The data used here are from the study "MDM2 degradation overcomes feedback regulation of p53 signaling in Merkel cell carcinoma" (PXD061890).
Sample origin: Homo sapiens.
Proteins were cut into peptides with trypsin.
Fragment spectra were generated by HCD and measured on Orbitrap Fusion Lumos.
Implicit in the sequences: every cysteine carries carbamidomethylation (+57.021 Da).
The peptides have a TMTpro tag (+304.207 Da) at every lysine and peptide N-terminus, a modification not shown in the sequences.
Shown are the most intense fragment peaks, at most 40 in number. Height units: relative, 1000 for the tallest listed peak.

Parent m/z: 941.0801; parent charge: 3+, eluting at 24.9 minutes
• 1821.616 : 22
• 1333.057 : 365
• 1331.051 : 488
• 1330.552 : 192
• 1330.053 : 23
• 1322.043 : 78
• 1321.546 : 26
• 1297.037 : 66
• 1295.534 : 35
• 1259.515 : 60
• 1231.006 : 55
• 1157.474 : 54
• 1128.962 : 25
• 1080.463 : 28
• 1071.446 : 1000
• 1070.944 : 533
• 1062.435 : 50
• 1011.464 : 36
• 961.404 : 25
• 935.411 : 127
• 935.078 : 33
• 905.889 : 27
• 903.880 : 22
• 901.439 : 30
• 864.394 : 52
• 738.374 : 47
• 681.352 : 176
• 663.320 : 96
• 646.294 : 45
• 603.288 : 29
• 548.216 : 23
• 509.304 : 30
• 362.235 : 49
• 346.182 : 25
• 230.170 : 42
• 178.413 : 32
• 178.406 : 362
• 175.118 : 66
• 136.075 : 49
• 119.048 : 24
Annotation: none
Candidates: unidentified
Neutral mass: 2820.218 Da